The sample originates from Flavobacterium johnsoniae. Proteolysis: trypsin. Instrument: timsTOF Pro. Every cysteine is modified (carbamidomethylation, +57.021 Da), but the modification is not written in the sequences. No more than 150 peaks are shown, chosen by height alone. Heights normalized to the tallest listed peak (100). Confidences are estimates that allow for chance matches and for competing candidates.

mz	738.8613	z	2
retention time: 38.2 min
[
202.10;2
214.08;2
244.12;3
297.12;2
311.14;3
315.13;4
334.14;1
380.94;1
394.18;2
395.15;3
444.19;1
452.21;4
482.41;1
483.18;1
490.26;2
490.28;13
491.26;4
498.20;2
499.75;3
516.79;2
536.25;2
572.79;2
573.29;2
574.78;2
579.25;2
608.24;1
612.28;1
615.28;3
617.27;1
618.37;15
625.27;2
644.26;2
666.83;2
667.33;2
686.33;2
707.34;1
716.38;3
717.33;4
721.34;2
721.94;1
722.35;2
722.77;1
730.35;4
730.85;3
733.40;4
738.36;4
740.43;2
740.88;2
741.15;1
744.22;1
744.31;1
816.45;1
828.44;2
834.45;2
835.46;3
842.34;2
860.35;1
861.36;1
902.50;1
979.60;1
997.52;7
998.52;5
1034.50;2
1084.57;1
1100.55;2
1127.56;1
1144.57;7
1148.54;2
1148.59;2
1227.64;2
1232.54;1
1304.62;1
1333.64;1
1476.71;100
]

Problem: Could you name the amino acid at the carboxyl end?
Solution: The residue is arginine (R).

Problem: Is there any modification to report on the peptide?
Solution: No reportable modification.

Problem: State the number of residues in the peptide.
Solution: It has 13 residues.

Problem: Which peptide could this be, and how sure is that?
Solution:
1) SGSTFYTDKPFAR | 99%

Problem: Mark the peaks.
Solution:
* 1476.71 = p
* 618.37 = y5
* 490.28 = y4
* 997.52 = y8
* 1144.57 = y9
* 998.52 = y8 iso1
* 315.13 = b4-H2O
* 730.35 = p-NH3++
* 733.40 = y6
* 730.85 = p-NH3++ iso1
* 716.38 = y6-NH3
* 214.08 = b3-H2O
* 573.29 = y9++ iso1
* 666.83 = y11++
* 834.45 = y7
* 686.33 = y12-H2O++
* 490.26 = y8-H2O++
* 667.33 = y11++ iso1
* 572.79 = y9++
* 1227.64 = y10-H2O
* 625.27 = b6-H2O
* 744.31 = b7
* 1127.56 = y9-NH3

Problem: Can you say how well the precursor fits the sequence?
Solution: Referenced to the computed m/z of 738.8595, the error is +2.4 ppm.

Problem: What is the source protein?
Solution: TonB-dependent receptor (BKM63_08410, A0A1J7BW44), residues 794 to 806; it is shared, with other genes numbering 1.

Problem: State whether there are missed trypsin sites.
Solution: Count: 0.